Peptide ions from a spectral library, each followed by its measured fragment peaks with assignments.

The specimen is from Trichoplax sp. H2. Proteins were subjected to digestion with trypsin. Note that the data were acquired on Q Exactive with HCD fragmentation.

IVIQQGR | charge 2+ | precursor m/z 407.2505
<peaks>
69.070 = 143
70.066 = 591
72.081 = 962 V immonium
74.061 = 132
83.061 = 148
84.045 = 164 Q-NH3 immonium
84.081 = 461
86.097 = 4177 L/I immonium
96.757 = 365
110.071 = 10000
110.078 = 171
119.081 = 490
120.080 = 180
129.102 = 432
136.075 = 688
138.066 = 507
147.112 = 159
158.092 = 398 y_1-NH3
166.062 = 123
175.119 = 1126 y_1
185.164 = 1791 a_2
212.117 = 355
213.160 = 531 b_2
233.825 = 100
251.151 = 310
257.139 = 2644
285.134 = 2463
301.173 = 116 y_5^2
308.170 = 200
324.144 = 496
341.219 = 694 int(VIQ)
360.198 = 185 y_3
372.166 = 112
379.242 = 110
398.215 = 473
425.250 = 139
442.276 = 880
488.254 = 415 y_4
511.297 = 155
512.282 = 113
529.307 = 1953
601.340 = 539 y_5
676.374 = 667
</peaks>
Assignment confidence: 90%

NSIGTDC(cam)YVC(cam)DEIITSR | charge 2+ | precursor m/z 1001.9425
<peaks>
138.054 = 6055
157.060 = 2098
166.238 = 1320
175.119 = 2532 y_1
175.663 = 1586
192.532 = 1362
202.082 = 2949 b_2
204.086 = 8525
262.150 = 1708 y_2
262.561 = 1605
297.155 = 7827 b_3-H2O
315.164 = 7109 b_3
360.189 = 1942
363.198 = 10000 y_3
373.080 = 1472
476.283 = 2183 y_4
536.523 = 1515
589.365 = 1823 y_5
643.811 = 1609
718.418 = 1625
901.405 = 3040 y_15^2
984.534 = 2893
985.535 = 8398
993.461 = 6855 y_8
1092.536 = 5957 y_9
1255.605 = 2167 y_10
1416.618 = 2627
1454.821 = 2006
1689.706 = 2678
</peaks>
Assignment confidence: 99%

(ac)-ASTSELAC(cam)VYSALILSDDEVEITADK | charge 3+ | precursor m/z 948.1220
<peaks>
199.180 = 765 int(LI-CO)
201.087 = 966 b_2
201.125 = 740
213.085 = 843
227.175 = 760 int(LI)
229.117 = 793 int(EV)
242.013 = 626
242.151 = 706
243.133 = 1201 int(EL)
258.108 = 817
262.138 = 2385 y_2
284.123 = 4302 b_3-H2O
302.134 = 1310 b_3
333.175 = 1350 y_3
353.144 = 2751
358.163 = 755
371.154 = 5488 b_4-H2O
397.163 = 637
434.224 = 6196 y_4
482.186 = 1019
500.196 = 6641 b_5-H2O
500.258 = 665
518.208 = 3179 b_5
547.309 = 1418 y_5
579.245 = 774
584.500 = 602
614.765 = 815
631.290 = 3997 b_6
675.338 = 750
676.347 = 1233 y_6
702.332 = 2600 b_7
771.345 = 803
775.418 = 1372 y_7
870.427 = 786
905.460 = 977
926.171 = 821
991.526 = 836
1134.507 = 3560 y_10
1221.543 = 10000 y_11
1334.627 = 4089 y_12
1447.710 = 1256 y_13
</peaks>
Assignment confidence: 99%